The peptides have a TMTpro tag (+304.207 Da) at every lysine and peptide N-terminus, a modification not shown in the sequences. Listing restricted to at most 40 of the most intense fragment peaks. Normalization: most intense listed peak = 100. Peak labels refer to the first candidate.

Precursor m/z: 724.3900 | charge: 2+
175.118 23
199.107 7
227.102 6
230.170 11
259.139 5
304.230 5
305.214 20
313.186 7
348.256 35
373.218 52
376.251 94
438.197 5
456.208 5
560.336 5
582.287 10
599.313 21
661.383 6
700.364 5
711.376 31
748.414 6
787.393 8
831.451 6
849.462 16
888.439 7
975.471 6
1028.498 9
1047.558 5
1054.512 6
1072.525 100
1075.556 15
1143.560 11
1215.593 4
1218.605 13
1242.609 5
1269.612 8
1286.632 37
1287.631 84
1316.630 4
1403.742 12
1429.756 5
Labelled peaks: 1072.525 y10, 376.251 b1, 373.218 y3, 348.256 a1, 175.118 y1, 599.313 y5, 305.214 intact tag, 849.462 b6, 1075.556 b8, 582.287 y5-NH3, 787.393 y7, 199.107 TP internal, 888.439 y8, 831.451 b6-H2O, 661.383 b4, 1054.512 y10-H2O, 975.471 y9, 748.414 b5, 227.102 PE internal, 700.364 y6, 259.139 y2-NH3, 1047.558 a8, 560.336 b3
Sequence: APSTSTPEPTR - firm
PTMs: only the fixed ones
Formula: C55[13C]7H103N15[15N]2O22
Calculated monoisotopic mass: 1446.7639 Da
Precursor mass error: +1.1 ppm
Intensity explained: 64%
Bond coverage: 8 of 10
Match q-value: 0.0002
Protein: Protein enabled homolog (Enah, Q03173)
Protein positions: 716-726

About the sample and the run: In terms of species, the sample is from Mus musculus. Sample details: strain: C57BL/6J; genotype: wild type; mixed in run: ages 6, 15, 24 and 30 months. Digestion was done with trypsin. Data were collected on Orbitrap Fusion Lumos.